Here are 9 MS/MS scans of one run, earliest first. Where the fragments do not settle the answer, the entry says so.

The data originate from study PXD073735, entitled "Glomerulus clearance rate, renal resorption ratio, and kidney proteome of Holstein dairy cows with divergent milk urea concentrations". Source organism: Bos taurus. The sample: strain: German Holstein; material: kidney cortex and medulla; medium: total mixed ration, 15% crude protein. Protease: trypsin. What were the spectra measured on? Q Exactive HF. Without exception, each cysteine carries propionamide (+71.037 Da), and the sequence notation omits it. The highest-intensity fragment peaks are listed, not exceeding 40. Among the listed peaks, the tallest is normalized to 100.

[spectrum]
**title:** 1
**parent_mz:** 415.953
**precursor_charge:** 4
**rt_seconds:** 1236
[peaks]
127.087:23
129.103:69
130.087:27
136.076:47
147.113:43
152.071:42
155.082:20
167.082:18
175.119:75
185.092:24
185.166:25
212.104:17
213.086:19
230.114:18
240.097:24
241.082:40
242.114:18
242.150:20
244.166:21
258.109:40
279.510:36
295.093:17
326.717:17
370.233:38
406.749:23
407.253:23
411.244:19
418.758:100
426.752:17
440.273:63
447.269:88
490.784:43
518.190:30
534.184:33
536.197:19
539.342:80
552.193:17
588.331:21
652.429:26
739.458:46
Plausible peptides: none found

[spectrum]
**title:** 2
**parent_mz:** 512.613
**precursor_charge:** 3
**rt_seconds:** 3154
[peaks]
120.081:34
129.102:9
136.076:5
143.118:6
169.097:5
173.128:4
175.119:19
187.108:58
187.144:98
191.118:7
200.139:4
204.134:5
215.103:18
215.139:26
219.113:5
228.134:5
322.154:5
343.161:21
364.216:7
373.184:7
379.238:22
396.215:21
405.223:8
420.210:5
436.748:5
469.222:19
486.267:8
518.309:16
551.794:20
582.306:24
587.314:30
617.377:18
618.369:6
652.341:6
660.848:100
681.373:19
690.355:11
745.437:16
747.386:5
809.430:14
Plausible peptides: {"TLFATEDALEIRR isolated at M+1": "99%"}
Chemical formula: C67H111N19O22
Protein: Unconventional myosin-Ic (MYO1C, Q27966)
Order taken from the database: T1-L2, T5-E6, A8-R12
Peaks accounted for: 120.081 imm(F); 175.119 y1; 187.144 a2; 191.118 FA-CO internal; 215.139 b2; 219.113 FA internal; 379.238 y6 2+; 436.748 y7 2+; 551.794 y9 2+; 587.314 y10 2+; 652.341 y11-NH3 2+; 660.848 y11 2+

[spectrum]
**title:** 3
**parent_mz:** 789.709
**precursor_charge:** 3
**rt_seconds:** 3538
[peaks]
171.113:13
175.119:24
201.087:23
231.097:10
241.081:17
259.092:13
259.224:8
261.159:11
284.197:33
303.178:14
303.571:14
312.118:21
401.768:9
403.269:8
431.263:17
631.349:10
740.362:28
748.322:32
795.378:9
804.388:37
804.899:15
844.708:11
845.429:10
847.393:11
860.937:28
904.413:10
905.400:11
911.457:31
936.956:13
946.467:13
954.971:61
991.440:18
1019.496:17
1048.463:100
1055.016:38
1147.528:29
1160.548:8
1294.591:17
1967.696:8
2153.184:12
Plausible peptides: {"EEAESTLQSFRQ[Deamidated]DVDNASLAR": "80%"}
Peaks accounted for: 175.119 y1; 201.087 EA internal; 231.097 a2; 241.081 b2-H2O; 259.092 b2; 312.118 b3-H2O; 631.349 y6; 740.362 y13 2+; 795.378 y14-H2O 2+; 804.388 y14 2+; 860.937 y15 2+; 911.457 y16 2+; 946.467 y17-NH3 2+; 954.971 y17 2+; 1019.496 y18 2+; 1055.016 y19 2+

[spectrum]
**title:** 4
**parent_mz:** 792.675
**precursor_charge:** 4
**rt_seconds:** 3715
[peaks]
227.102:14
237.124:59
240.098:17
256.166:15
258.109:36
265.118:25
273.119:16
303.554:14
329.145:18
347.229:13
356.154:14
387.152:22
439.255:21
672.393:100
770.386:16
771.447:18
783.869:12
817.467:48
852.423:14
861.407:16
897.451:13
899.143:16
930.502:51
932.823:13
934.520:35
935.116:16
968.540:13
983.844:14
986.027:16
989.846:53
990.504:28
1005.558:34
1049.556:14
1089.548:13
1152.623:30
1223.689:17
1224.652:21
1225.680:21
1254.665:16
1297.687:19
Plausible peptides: {"VVGNTTSGSYSYRIQKSLAFAYVPVELSK isolated at M+3": "85%"}
Chemical formula: C144H226N36O44
Protein: Dimethylglycine dehydrogenase (DMGDH, F1MDJ6)
Order taken from the database: V1-G3, N4-A19, P24-E26, L27-K29
Peaks accounted for: 256.166 b3; 273.119 GNT internal; 347.229 y3; 439.255 PVEL internal; 672.393 y6; 771.447 y7; 934.520 y8; 1005.558 y9; 1152.623 y10

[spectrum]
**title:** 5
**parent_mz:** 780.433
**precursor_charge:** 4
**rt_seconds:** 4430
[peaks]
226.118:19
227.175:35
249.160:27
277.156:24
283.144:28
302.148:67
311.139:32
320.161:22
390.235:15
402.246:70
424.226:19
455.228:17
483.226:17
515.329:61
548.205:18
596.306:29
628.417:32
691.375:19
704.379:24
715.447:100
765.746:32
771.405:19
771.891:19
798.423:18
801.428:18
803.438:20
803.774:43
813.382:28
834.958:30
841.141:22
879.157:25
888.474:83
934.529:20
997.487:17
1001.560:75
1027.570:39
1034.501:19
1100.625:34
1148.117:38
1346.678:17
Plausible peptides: {"ATFYLLIGNANAAKPDLDKVISLQEANVK isolated at M+2": "90%"}
Chemical formula: C141H230N36O43
Protein: Mitochondrial import receptor subunit TOM70 (TOMM70, Q08E34)
Order taken from the database: A1-F3, G8-A12, A13-K14, P15-K19, S22-K29
Peaks accounted for: 302.148 b3-H2O; 320.161 b3; 390.235 YLL internal; 455.228 a4; 483.226 b4; 596.306 b5; 691.375 b6-H2O; 765.746 y22 3+; 803.438 y23 3+; 803.774 y23 3+ isotope; 834.958 y15 2+; 841.141 y24 3+; 888.474 y8; 934.529 y17 2+; 1001.560 y9; 1100.625 y10; 1148.117 y22 2+

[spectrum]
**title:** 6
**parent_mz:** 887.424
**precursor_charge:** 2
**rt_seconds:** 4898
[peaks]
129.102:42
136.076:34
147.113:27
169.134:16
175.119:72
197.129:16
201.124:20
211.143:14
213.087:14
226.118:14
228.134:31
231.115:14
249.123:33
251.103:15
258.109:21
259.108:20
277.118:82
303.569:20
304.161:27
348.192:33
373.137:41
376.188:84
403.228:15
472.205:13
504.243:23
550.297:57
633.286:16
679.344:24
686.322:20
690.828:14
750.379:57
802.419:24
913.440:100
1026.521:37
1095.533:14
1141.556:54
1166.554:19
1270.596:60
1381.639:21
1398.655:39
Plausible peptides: {"[Formyl]-TFVQEDIYAEFVER": "90%"}
Chemical formula: C81H116N18O27
Protein: Aldehyde dehydrogenase, mitochondrial (ALDH2, P20000)
Order taken from the database: T1-F2
Peaks accounted for: 136.076 imm(Y); 175.119 y1; 228.134 VQ internal; 249.123 a2; 258.109 QE internal; 259.108 b2-H2O; 277.118 b2; 304.161 y2; 348.192 a3; 373.137 QED internal; 376.188 b3; 403.228 y3; 472.205 VQED internal; 504.243 b4; 550.297 y4; 633.286 b5; 679.344 y5; 690.828 y11-H2O 2+; 750.379 y6; 913.440 y7; 1026.521 y8; 1141.556 y9; 1270.596 y10; 1381.639 y11-NH3; 1398.655 y11

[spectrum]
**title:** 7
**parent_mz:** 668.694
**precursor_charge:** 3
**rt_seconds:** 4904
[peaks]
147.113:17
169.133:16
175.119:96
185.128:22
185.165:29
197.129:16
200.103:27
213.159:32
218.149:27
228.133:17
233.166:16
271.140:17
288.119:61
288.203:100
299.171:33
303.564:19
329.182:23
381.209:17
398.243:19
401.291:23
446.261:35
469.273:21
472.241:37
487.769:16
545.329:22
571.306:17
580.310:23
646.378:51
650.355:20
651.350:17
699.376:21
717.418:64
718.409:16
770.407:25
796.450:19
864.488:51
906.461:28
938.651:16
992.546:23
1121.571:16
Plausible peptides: {"SGE[Methyl]LAVQALEQFATVVEAK": "85%"}
Chemical formula: C89H146N22O30
Protein: Very long-chain specific acyl-CoA dehydrogenase, mitochondrial (ACADVL, P48818)
Order taken from the database: S1-E3, L4-A5, V16-E17
Peaks accounted for: 147.113 y1; 185.128 LA internal; 200.103 QA internal; 218.149 y2; 228.133 VQ internal; 288.119 b3; 299.171 AVQ internal; 329.182 y3-H2O; 446.261 y4; 472.241 b5; 487.769 y9-H2O 2+; 545.329 y5; 571.306 b6; 646.378 y6; 699.376 b7; 717.418 y7; 770.407 b8; 864.488 y8; 992.546 y9; 1121.571 y10

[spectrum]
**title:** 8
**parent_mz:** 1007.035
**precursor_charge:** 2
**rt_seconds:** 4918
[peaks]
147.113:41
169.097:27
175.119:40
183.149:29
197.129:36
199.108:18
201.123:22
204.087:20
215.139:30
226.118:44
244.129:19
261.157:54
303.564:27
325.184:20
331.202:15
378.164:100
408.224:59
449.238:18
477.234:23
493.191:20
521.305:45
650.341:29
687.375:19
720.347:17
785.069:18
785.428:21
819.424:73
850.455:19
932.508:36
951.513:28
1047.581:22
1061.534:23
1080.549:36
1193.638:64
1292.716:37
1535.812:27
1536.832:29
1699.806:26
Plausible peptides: {"VDYVDKVLETTVEIFNK isolated at M+1": "99%"}
Chemical formula: C92H146N20O30
Protein: Vacuolar protein sorting-associated protein 35 (VPS35, Q2HJG5)
Order taken from the database: V1-Y3, D5-K6, T11-V12
Peaks accounted for: 147.113 y1; 201.123 TV internal; 244.129 y2-NH3; 261.157 y2; 378.164 b3; 408.224 y3; 449.238 a4; 477.234 b4; 493.191 DYVD internal; 521.305 y4; 650.341 y5; 720.347 b6; 819.424 b7; 850.455 y7; 932.508 b8; 951.513 y8; 1061.534 b9; 1080.549 y9; 1193.638 y10; 1292.716 y11; 1535.812 y13

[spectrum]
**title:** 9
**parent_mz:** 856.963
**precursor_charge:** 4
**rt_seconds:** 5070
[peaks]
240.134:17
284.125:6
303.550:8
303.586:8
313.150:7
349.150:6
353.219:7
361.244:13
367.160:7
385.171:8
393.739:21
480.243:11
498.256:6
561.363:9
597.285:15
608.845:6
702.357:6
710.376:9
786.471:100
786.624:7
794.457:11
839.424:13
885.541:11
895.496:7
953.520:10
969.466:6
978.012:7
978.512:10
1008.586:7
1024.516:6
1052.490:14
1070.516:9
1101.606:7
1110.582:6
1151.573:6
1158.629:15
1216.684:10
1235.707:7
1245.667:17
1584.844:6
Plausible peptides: {"EATTLANGVLASLNLPAAIEDLSGDTVPQSILTK isolated at M+2": "55%"}
Peaks accounted for: 240.134 PAA internal; 284.125 b3-H2O; 313.150 PQS internal; 353.219 LPAA internal; 361.244 y3; 385.171 b4-H2O; 393.739 y7 2+; 498.256 b5-H2O; 561.363 y5; 597.285 PAAIED internal; 786.471 y7; 839.424 b9-H2O; 885.541 y8; 978.012 y19 2+; 978.512 y19 2+ isotope; 1101.606 y10; 1110.582 b12-H2O; 1158.629 y11; 1245.667 y12